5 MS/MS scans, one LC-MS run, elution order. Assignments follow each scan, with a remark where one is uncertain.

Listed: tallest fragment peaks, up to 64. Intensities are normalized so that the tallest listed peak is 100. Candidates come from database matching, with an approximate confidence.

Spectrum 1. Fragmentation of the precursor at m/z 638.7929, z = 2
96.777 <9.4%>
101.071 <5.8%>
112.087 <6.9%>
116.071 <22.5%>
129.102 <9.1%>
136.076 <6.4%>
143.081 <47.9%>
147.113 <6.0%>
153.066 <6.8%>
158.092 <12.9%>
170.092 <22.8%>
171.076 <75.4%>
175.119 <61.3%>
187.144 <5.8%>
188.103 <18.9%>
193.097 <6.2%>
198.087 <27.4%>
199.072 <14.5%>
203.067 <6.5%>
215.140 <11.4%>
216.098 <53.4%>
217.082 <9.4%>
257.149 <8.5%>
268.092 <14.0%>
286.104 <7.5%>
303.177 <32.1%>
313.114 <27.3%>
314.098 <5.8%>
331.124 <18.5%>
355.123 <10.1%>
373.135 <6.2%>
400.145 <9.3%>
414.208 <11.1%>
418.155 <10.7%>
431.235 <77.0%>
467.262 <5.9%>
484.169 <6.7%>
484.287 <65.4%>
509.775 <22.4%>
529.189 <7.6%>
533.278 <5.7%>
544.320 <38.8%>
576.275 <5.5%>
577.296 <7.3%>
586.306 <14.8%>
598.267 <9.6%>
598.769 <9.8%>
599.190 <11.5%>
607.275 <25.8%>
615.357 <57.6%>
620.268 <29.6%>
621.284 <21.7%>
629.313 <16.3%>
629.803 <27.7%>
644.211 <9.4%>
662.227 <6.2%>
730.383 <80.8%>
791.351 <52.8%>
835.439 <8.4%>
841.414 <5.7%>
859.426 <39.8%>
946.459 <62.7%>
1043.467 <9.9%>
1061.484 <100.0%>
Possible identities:
1. [+57.0215]-GTDSEDAIQQR [more likely than not, 70%]
2. none of these [less likely, 30%]
Matched peaks:
96.777 <9.4%> "n/a"
101.071 <5.8%> "imm. Q"
112.087 <6.9%> "imm. R-NH3"
116.071 <22.5%> "n/a"
129.102 <9.1%> "n/a"
136.076 <6.4%> "n/a"
143.081 <47.9%> "n/a"
147.113 <6.0%> "n/a"
153.066 <6.8%> "n/a"
158.092 <12.9%> "y1-NH3"
170.092 <22.8%> "n/a"
171.076 <75.4%> "n/a"
175.119 <61.3%> "y1"
187.144 <5.8%> "n/a"
188.103 <18.9%> "a2"
193.097 <6.2%> "n/a"
198.087 <27.4%> "b2-H2O"
199.072 <14.5%> "TD-H2O internal"
203.067 <6.5%> "DS internal"
215.140 <11.4%> "n/a"
216.098 <53.4%> "b2"
217.082 <9.4%> "TD internal"
257.149 <8.5%> "n/a"
268.092 <14.0%> "n/a"
286.104 <7.5%> "n/a"
303.177 <32.1%> "y2"
313.114 <27.3%> "b3-H2O"
314.098 <5.8%> "n/a"
331.124 <18.5%> "b3"
355.123 <10.1%> "n/a"
373.135 <6.2%> "n/a"
400.145 <9.3%> "b4-H2O"
414.208 <11.1%> "y3-NH3"
418.155 <10.7%> "b4"
431.235 <77.0%> "y3"
467.262 <5.9%> "n/a"
484.169 <6.7%> "n/a"
484.287 <65.4%> "n/a"
509.775 <22.4%> "n/a"
529.189 <7.6%> "b5-H2O"
533.278 <5.7%> "n/a"
544.320 <38.8%> "y4"
576.275 <5.5%> "n/a"
577.296 <7.3%> "n/a"
586.306 <14.8%> "n/a"
598.267 <9.6%> "n/a"
598.769 <9.8%> "n/a"
599.190 <11.5%> "n/a"
607.275 <25.8%> "n/a"
615.357 <57.6%> "y5"
620.268 <29.6%> "n/a"
621.284 <21.7%> "n/a"
629.313 <16.3%> "n/a"
629.803 <27.7%> "n/a"
644.211 <9.4%> "b6-H2O"
662.227 <6.2%> "b6"
730.383 <80.8%> "y6"
791.351 <52.8%> "n/a"
835.439 <8.4%> "n/a"
841.414 <5.7%> "y7-H2O"
859.426 <39.8%> "y7"
946.459 <62.7%> "y8"
1043.467 <9.9%> "y9-H2O"
1061.484 <100.0%> "y9"

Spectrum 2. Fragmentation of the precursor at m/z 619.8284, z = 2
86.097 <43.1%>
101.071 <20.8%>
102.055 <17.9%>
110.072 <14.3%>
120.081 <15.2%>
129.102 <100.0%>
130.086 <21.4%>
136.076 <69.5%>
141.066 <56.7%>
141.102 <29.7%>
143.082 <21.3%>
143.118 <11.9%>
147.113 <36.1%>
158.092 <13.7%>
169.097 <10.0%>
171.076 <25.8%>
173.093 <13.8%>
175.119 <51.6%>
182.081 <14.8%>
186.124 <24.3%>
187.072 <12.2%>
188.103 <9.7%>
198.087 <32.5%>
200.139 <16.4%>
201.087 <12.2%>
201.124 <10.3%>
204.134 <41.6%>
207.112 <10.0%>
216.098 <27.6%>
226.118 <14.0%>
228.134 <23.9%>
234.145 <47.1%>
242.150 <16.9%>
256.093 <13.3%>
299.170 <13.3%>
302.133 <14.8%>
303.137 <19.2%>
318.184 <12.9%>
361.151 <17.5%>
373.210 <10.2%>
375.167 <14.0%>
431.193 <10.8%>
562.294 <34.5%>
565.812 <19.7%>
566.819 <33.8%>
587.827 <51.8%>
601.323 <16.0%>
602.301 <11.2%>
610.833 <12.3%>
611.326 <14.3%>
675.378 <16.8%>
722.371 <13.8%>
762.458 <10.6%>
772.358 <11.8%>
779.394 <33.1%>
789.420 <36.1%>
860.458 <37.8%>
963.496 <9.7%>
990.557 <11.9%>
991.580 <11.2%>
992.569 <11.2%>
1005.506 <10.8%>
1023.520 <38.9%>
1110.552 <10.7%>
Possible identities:
1. KAM[+15.9949]LPVYE[+57.0215]SK [about even, 45%]
2. K[+57.0215]AM[+15.9949]LPVYESK [less likely, 10%]
3. none of these [about even, 45%]
The site of the modification is ambiguous.
Matched peaks, assuming the first:
86.097 <43.1%> "imm. L/I"
101.071 <20.8%> "n/a"
102.055 <17.9%> "n/a"
110.072 <14.3%> "n/a"
120.081 <15.2%> "n/a"
129.102 <100.0%> "y1-H2O"
130.086 <21.4%> "y1-NH3"
136.076 <69.5%> "imm. Y"
141.066 <56.7%> "n/a"
141.102 <29.7%> "n/a"
143.082 <21.3%> "n/a"
143.118 <11.9%> "n/a"
147.113 <36.1%> "y1"
158.092 <13.7%> "n/a"
169.097 <10.0%> "n/a"
171.076 <25.8%> "n/a"
173.093 <13.8%> "n/a"
175.119 <51.6%> "n/a"
182.081 <14.8%> "n/a"
186.124 <24.3%> "n/a"
187.072 <12.2%> "n/a"
188.103 <9.7%> "n/a"
198.087 <32.5%> "n/a"
200.139 <16.4%> "b2"
201.087 <12.2%> "n/a"
201.124 <10.3%> "n/a"
204.134 <41.6%> "n/a"
207.112 <10.0%> "n/a"
216.098 <27.6%> "n/a"
226.118 <14.0%> "n/a"
228.134 <23.9%> "n/a"
234.145 <47.1%> "y2"
242.150 <16.9%> "n/a"
256.093 <13.3%> "n/a"
299.170 <13.3%> "n/a"
302.133 <14.8%> "n/a"
303.137 <19.2%> "n/a"
318.184 <12.9%> "n/a"
361.151 <17.5%> "n/a"
373.210 <10.2%> "n/a"
375.167 <14.0%> "n/a"
431.193 <10.8%> "n/a"
562.294 <34.5%> "n/a"
565.812 <19.7%> "n/a"
566.819 <33.8%> "n/a"
587.827 <51.8%> "precursor-CH4SO++"
601.323 <16.0%> "n/a"
602.301 <11.2%> "n/a"
610.833 <12.3%> "n/a"
611.326 <14.3%> "n/a"
675.378 <16.8%> "n/a"
722.371 <13.8%> "n/a"
762.458 <10.6%> "n/a"
772.358 <11.8%> "n/a"
779.394 <33.1%> "y6"
789.420 <36.1%> "n/a"
860.458 <37.8%> "n/a"
963.496 <9.7%> "n/a"
990.557 <11.9%> "n/a"
991.580 <11.2%> "n/a"
992.569 <11.2%> "n/a"
1005.506 <10.8%> "b8"
1023.520 <38.9%> "n/a"
1110.552 <10.7%> "y9"

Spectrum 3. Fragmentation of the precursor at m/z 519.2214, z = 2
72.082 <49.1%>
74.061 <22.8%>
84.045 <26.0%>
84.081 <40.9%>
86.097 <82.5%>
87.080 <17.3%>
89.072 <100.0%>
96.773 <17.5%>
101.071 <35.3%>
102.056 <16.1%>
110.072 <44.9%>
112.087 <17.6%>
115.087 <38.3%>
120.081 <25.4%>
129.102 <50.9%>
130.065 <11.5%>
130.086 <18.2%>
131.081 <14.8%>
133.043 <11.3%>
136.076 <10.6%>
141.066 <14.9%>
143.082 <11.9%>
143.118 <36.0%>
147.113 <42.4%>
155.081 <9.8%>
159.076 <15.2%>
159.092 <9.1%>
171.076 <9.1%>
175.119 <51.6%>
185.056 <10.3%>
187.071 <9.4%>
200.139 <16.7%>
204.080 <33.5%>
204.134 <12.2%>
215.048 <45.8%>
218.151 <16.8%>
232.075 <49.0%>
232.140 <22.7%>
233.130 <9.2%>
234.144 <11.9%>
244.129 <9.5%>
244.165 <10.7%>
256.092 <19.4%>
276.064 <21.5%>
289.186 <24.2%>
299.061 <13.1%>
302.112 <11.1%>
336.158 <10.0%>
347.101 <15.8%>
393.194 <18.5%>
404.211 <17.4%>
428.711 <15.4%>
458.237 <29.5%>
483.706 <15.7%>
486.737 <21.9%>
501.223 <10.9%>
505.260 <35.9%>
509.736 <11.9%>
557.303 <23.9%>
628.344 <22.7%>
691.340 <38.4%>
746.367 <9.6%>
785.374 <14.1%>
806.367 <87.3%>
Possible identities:
1. AC[+57.0215]DWTDAAK [almost certain, 99%]
Elemental formula: C43H64N12O16S; Theoretical neutral mass: 1036.4284 Da; Precursor mass error: -0.1 ppm
Matched peaks:
72.082 <49.1%> "n/a"
74.061 <22.8%> "imm. T"
84.045 <26.0%> "n/a"
84.081 <40.9%> "imm. K-NH3"
86.097 <82.5%> "n/a"
87.080 <17.3%> "n/a"
89.072 <100.0%> "n/a"
96.773 <17.5%> "n/a"
101.071 <35.3%> "n/a"
102.056 <16.1%> "n/a"
110.072 <44.9%> "n/a"
112.087 <17.6%> "n/a"
115.087 <38.3%> "n/a"
120.081 <25.4%> "n/a"
129.102 <50.9%> "y1-H2O"
130.065 <11.5%> "n/a"
130.086 <18.2%> "y1-NH3"
131.081 <14.8%> "n/a"
133.043 <11.3%> "imm. C(cam)"
136.076 <10.6%> "n/a"
141.066 <14.9%> "n/a"
143.082 <11.9%> "n/a"
143.118 <36.0%> "n/a"
147.113 <42.4%> "y1"
155.081 <9.8%> "n/a"
159.076 <15.2%> "n/a"
159.092 <9.1%> "imm. W"
171.076 <9.1%> "n/a"
175.119 <51.6%> "n/a"
185.056 <10.3%> "n/a"
187.071 <9.4%> "n/a"
200.139 <16.7%> "y2-H2O"
204.080 <33.5%> "a2"
204.134 <12.2%> "n/a"
215.048 <45.8%> "n/a"
218.151 <16.8%> "y2"
232.075 <49.0%> "b2"
232.140 <22.7%> "n/a"
233.130 <9.2%> "n/a"
234.144 <11.9%> "n/a"
244.129 <9.5%> "y5-H2O++"
244.165 <10.7%> "n/a"
256.092 <19.4%> "n/a"
276.064 <21.5%> "n/a"
289.186 <24.2%> "y3"
299.061 <13.1%> "n/a"
302.112 <11.1%> "n/a"
336.158 <10.0%> "n/a"
347.101 <15.8%> "b3"
393.194 <18.5%> "n/a"
404.211 <17.4%> "y4"
428.711 <15.4%> "n/a"
458.237 <29.5%> "n/a"
483.706 <15.7%> "y8++"
486.737 <21.9%> "n/a"
501.223 <10.9%> "n/a"
505.260 <35.9%> "y5"
509.736 <11.9%> "n/a"
557.303 <23.9%> "n/a"
628.344 <22.7%> "n/a"
691.340 <38.4%> "y6"
746.367 <9.6%> "n/a"
785.374 <14.1%> "n/a"
806.367 <87.3%> "y7"

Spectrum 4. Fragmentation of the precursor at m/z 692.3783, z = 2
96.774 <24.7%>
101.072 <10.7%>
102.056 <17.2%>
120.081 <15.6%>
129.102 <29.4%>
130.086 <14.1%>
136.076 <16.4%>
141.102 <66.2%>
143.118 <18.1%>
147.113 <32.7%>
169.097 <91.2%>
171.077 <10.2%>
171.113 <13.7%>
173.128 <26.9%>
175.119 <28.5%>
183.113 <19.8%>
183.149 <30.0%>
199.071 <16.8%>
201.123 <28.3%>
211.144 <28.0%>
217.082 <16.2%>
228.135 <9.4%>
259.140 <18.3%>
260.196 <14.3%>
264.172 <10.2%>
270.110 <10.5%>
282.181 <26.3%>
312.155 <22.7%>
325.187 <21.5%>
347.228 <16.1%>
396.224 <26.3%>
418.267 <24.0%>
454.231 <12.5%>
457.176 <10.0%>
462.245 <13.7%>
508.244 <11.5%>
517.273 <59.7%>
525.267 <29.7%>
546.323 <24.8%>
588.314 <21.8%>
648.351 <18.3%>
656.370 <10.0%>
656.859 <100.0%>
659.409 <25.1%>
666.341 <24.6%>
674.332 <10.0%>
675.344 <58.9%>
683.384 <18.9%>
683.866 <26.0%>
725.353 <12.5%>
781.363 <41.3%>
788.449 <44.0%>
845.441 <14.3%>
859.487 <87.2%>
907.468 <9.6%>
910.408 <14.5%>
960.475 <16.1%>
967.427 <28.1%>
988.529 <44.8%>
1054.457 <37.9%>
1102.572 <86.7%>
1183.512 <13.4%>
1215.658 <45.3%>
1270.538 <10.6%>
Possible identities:
1. APLNQ[+0.9840]AEIQASIK [almost certain, 98%]
Elemental formula: C60H102N16O21; Theoretical neutral mass: 1382.7405 Da; Precursor mass error: +1.1 ppm
Matched peaks:
96.774 <24.7%> "n/a"
101.072 <10.7%> "imm. Q"
102.056 <17.2%> "imm. E"
120.081 <15.6%> "n/a"
129.102 <29.4%> "y1-H2O"
130.086 <14.1%> "y1-NH3"
136.076 <16.4%> "n/a"
141.102 <66.2%> "a2"
143.118 <18.1%> "n/a"
147.113 <32.7%> "y1"
169.097 <91.2%> "b2"
171.077 <10.2%> "n/a"
171.113 <13.7%> "n/a"
173.128 <26.9%> "SI-CO internal"
175.119 <28.5%> "n/a"
183.113 <19.8%> "SI-H2O internal"
183.149 <30.0%> "PL-CO internal"
199.071 <16.8%> "n/a"
201.123 <28.3%> "SI internal"
211.144 <28.0%> "PL internal"
217.082 <16.2%> "n/a"
228.135 <9.4%> "LN internal"
259.140 <18.3%> "n/a"
260.196 <14.3%> "y2"
264.172 <10.2%> "b3-H2O"
270.110 <10.5%> "n/a"
282.181 <26.3%> "b3"
312.155 <22.7%> "n/a"
325.187 <21.5%> "PLN internal"
347.228 <16.1%> "y3"
396.224 <26.3%> "b4"
418.267 <24.0%> "y4"
454.231 <12.5%> "PLNQ[+0.9840] internal"
457.176 <10.0%> "n/a"
462.245 <13.7%> "n/a"
508.244 <11.5%> "b5-NH3"
517.273 <59.7%> "n/a"
525.267 <29.7%> "b5"
546.323 <24.8%> "y5"
588.314 <21.8%> "n/a"
648.351 <18.3%> "y12-NH3++"
656.370 <10.0%> "n/a"
656.859 <100.0%> "y12++"
659.409 <25.1%> "y6"
666.341 <24.6%> "n/a"
674.332 <10.0%> "n/a"
675.344 <58.9%> "n/a"
683.384 <18.9%> "n/a"
683.866 <26.0%> "precursor-NH3++"
725.353 <12.5%> "b7"
781.363 <41.3%> "n/a"
788.449 <44.0%> "y7"
845.441 <14.3%> "n/a"
859.487 <87.2%> "y8"
907.468 <9.6%> "n/a"
910.408 <14.5%> "n/a"
960.475 <16.1%> "n/a"
967.427 <28.1%> "n/a"
988.529 <44.8%> "y9"
1054.457 <37.9%> "n/a"
1102.572 <86.7%> "y10"
1183.512 <13.4%> "n/a"
1215.658 <45.3%> "y11"
1270.538 <10.6%> "n/a"

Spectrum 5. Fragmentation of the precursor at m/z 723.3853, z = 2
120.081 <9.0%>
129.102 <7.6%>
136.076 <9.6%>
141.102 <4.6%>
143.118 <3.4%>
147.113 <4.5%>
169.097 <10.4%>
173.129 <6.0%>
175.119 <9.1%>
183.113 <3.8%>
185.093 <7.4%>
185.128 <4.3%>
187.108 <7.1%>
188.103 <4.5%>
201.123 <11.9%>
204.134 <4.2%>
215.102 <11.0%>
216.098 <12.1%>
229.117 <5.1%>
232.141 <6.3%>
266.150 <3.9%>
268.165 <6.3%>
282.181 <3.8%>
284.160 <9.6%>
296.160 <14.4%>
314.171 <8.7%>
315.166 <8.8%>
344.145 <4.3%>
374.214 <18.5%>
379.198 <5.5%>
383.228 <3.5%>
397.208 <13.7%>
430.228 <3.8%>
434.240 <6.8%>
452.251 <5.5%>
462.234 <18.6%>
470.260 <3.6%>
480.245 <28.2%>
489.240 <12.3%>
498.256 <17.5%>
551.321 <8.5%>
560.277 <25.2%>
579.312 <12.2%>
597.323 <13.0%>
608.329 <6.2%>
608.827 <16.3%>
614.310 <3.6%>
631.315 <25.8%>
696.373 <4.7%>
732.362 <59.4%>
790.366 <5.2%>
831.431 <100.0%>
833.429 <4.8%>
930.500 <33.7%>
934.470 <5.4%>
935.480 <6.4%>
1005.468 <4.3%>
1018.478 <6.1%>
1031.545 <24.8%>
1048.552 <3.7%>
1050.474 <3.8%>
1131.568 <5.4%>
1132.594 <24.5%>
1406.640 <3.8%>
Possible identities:
1. S[+27.9949]VVTTVVTAADAAGR [more likely than not, 70%]
2. [+27.9949]-SVVTTVVTAADAAGR [less likely, 15%]
3. none of these [less likely, 15%]
The site of the modification is ambiguous.
Matched peaks, assuming the first:
120.081 <9.0%> "n/a"
129.102 <7.6%> "n/a"
136.076 <9.6%> "n/a"
141.102 <4.6%> "n/a"
143.118 <3.4%> "n/a"
147.113 <4.5%> "n/a"
169.097 <10.4%> "n/a"
173.129 <6.0%> "VT-CO internal"
175.119 <9.1%> "y1"
183.113 <3.8%> "VT-H2O internal"
185.093 <7.4%> "n/a"
185.128 <4.3%> "n/a"
187.108 <7.1%> "a2"
188.103 <4.5%> "n/a"
201.123 <11.9%> "VT internal"
204.134 <4.2%> "n/a"
215.102 <11.0%> "b2"
216.098 <12.1%> "n/a"
229.117 <5.1%> "n/a"
232.141 <6.3%> "y2"
266.150 <3.9%> "n/a"
268.165 <6.3%> "n/a"
282.181 <3.8%> "n/a"
284.160 <9.6%> "n/a"
296.160 <14.4%> "b3-H2O"
314.171 <8.7%> "b3"
315.166 <8.8%> "n/a"
344.145 <4.3%> "n/a"
374.214 <18.5%> "y4"
379.198 <5.5%> "n/a"
383.228 <3.5%> "n/a"
397.208 <13.7%> "b4-H2O"
430.228 <3.8%> "n/a"
434.240 <6.8%> "n/a"
452.251 <5.5%> "n/a"
462.234 <18.6%> "n/a"
470.260 <3.6%> "n/a"
480.245 <28.2%> "n/a"
489.240 <12.3%> "y5"
498.256 <17.5%> "b5-H2O"
551.321 <8.5%> "n/a"
560.277 <25.2%> "y6"
579.312 <12.2%> "n/a"
597.323 <13.0%> "b6-H2O"
608.329 <6.2%> "n/a"
608.827 <16.3%> "n/a"
614.310 <3.6%> "n/a"
631.315 <25.8%> "y7"
696.373 <4.7%> "n/a"
732.362 <59.4%> "y8"
790.366 <5.2%> "n/a"
831.431 <100.0%> "y9"
833.429 <4.8%> "n/a"
930.500 <33.7%> "y10"
934.470 <5.4%> "n/a"
935.480 <6.4%> "n/a"
1005.468 <4.3%> "n/a"
1018.478 <6.1%> "n/a"
1031.545 <24.8%> "y11"
1048.552 <3.7%> "n/a"
1050.474 <3.8%> "n/a"
1131.568 <5.4%> "n/a"
1132.594 <24.5%> "y12"
1406.640 <3.8%> "n/a"

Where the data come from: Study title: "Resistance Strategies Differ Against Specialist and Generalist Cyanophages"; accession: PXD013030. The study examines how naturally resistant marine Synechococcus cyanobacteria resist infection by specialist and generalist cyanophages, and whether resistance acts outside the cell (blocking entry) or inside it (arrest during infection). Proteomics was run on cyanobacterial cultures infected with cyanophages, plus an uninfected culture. The proteins had been digested by trypsin. Fragmentation by HCD; spectra measured on Q Exactive.